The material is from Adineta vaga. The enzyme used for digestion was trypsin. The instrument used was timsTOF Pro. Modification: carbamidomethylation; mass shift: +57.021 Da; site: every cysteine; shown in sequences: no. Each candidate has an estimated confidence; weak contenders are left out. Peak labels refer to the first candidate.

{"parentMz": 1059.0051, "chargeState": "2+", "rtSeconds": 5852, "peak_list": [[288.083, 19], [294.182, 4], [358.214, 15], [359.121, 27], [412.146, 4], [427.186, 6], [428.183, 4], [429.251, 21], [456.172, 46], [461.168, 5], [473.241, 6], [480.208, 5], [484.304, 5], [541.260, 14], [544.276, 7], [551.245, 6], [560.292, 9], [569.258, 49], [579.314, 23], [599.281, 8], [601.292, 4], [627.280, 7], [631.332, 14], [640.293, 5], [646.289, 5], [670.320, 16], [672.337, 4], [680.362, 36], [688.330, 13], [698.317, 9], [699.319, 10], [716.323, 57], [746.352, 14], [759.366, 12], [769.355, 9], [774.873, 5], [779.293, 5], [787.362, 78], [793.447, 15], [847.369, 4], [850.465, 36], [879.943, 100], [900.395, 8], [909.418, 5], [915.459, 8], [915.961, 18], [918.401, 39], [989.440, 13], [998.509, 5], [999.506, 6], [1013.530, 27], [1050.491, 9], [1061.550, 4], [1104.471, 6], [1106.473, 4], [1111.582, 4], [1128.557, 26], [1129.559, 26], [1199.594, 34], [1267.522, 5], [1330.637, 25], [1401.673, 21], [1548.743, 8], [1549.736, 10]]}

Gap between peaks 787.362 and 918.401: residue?
Measured gap 131.039 versus residue mass 131.040: a match to methionine (M).

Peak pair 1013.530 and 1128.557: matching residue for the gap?
The gap amounts to 115.027; the matching residue is aspartate (D) at residue mass 115.027.

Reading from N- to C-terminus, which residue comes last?
Lysine (K)

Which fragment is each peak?
* 288.083 = b3
* 294.182 = y2
* 358.214 = int. PIF
* 359.121 = b4
* 429.251 = int. APIF
* 456.172 = b5
* 541.260 = a6
* 551.245 = b6-18
* 560.292 = int. PIFAM
* 569.258 = b6
* 579.314 = y5
* 680.362 = y6
* 688.330 = a7
* 698.317 = b7-18
* 716.323 = b7
* 759.366 = a8
* 769.355 = b8-18
* 774.873 = y14^2+
* 787.362 = b8
* 793.447 = y7
* 850.465 = y8
* 879.943 = y16^2+
* 900.395 = b9-18
* 915.459 = y17^2+
* 918.401 = b9
* 989.440 = b10
* 1013.530 = y9
* 1050.491 = p-17^2+
* 1104.471 = b11
* 1128.557 = y10
* 1129.559 = y10 M+1
* 1199.594 = y11
* 1267.522 = b12
* 1330.637 = y12
* 1401.673 = y13
* 1548.743 = y14
* 1549.736 = y14 M+1

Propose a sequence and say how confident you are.
1. DGDAPIFAMADYGLTGDLFK, probability 99%